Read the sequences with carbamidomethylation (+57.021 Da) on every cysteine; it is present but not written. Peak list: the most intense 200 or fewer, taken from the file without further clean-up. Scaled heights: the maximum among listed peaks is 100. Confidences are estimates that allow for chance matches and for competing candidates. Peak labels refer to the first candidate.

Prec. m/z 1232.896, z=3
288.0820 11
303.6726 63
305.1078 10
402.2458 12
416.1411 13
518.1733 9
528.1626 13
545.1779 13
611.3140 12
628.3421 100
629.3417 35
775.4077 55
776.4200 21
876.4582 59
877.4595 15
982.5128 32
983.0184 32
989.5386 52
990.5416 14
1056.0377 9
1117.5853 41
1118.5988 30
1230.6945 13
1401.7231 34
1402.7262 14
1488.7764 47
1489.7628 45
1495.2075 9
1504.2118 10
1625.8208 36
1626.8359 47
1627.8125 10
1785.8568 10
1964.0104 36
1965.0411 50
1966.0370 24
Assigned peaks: 402.2458 is y3; 628.3421 is y5; 775.4077 is y6; 876.4582 is y7; 989.5386 is y8; 1117.5853 is y9; 1230.6945 is y10; 1401.7231 is y12; 1488.7764 is y13; 1625.8208 is y14; 1964.0104 is y17; 982.5128 is y17++; 1056.0377 is y18++; 288.0820 is b3; 416.1411 is b4; 545.1779 is b5; 611.3140 is y5-NH3; 528.1626 is b5-NH3; 629.3417 is y5 M+1; 877.4595 is y7 M+1; 983.0184 is y17++ M+1; 990.5416 is y8 M+1; 1402.7262 is y12 M+1; 1626.8359 is y14 M+1
Sequence: GDDQEFSEENCFQFPLQHSGNIQLTFPENIR
Assignment confidence: 0.99
Mods: only the fixed ones | Monoisotopic mass: 3695.6587 Da | Matched intensity: 72% | Bonds covered: 15 of 30 | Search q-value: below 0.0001 | Measured neutral mass: 3695.666 Da | Order not shown by the fragments: G1-D3, F6-Q13, P15-Q17, G20-N21, P27-E28, N29-R31

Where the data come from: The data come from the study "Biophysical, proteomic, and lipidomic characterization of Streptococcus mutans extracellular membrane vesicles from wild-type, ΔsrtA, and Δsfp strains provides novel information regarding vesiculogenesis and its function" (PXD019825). Sampled organism(s): Streptococcus mutans serotype C. Conditions of this sample: material: cytoplasmic membrane; medium: Terleckyj defined medium; genotype: wild type. Protein digestion was performed with trypsin. Measurements were performed with Q Exactive HF as the instrument.